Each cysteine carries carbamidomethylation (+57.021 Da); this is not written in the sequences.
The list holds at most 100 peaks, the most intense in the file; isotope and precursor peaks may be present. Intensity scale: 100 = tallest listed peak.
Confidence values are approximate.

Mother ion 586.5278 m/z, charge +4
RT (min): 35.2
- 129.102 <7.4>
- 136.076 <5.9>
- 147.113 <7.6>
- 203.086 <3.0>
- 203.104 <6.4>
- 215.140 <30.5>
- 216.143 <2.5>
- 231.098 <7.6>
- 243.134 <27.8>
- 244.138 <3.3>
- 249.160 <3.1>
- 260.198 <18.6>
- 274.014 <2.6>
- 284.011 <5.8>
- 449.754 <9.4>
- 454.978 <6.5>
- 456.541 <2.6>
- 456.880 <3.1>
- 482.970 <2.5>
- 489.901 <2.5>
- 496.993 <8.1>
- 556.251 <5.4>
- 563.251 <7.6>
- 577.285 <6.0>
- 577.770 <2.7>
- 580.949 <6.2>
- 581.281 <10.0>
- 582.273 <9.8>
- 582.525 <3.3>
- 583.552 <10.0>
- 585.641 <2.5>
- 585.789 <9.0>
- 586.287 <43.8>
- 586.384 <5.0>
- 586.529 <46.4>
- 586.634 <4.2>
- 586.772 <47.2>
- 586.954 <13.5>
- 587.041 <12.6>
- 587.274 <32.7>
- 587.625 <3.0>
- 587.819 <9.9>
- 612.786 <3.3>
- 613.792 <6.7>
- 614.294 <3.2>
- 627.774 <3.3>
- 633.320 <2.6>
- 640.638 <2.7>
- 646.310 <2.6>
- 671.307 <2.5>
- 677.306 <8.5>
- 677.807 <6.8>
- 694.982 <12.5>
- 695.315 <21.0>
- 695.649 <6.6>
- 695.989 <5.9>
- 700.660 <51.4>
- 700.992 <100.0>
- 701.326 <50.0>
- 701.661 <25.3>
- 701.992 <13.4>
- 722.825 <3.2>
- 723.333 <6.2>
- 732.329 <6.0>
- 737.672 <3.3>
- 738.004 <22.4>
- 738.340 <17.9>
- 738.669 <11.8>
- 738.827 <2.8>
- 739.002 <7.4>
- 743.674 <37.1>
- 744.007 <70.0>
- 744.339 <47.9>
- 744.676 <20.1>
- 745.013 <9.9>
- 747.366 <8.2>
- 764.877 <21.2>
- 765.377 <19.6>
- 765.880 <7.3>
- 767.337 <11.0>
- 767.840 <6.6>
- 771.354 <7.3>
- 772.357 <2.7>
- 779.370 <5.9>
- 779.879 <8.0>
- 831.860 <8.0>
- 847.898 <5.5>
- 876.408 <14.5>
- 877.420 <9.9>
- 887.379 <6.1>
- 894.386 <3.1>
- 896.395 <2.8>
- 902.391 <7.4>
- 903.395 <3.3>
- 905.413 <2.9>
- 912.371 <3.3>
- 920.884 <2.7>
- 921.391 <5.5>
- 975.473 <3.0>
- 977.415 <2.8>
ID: IEYQNHLSMHNVENSNGDIK isolated at M+1
ID confidence: 0.90
Molecular formula: C98H152N30O35S | Intensity explained: 52% | Cleavages seen: 13 of 19 | Protein: Zinc finger protein Rlf (RLF, Q13129) | Protein's organism: Homo sapiens
Peak annotations: 147.113 (y1+ +K); 260.198 (y2+ +I); 633.320 (y6+); 747.366 (y7+ +N); 876.408 (y8+ +E); 975.473 (y9+ +V); 613.792 (y11++ +HN); 722.825 (y13++ +SM); 779.370 (y14++ +L); 847.898 (y15++ +H); 646.310 (y17+++ +QN); 700.660 (y18+++ +Y); 743.674 (y19+++ +E); 243.134 (b2+ +IE); 456.541 (b11+++); 694.982 (b18+++); 129.102 (y1-H2O+); 896.395 (y16-NH3++); 767.337 (b6-H2O+); 215.140 (a2+); 136.076 (Y immonium); 216.143 (a2+ iso1); 244.138 (b2+ iso1); 456.880 (b11+++ iso1); 614.294 (y11++ iso1); 695.315 (b18+++ iso1); 695.649 (b18+++ iso2); 695.989 (b18+++ iso3); 700.992 (y18+++ iso1); 701.326 (y18+++ iso2); 701.661 (y18+++ iso3); 723.333 (y13++ iso1); 744.007 (y19+++ iso1); 744.339 (y19+++ iso2); 744.676 (y19+++ iso3); 779.879 (y14++ iso1)

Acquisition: This one is from Homo sapiens. The protease used was trypsin. Fragment ions were generated by HCD.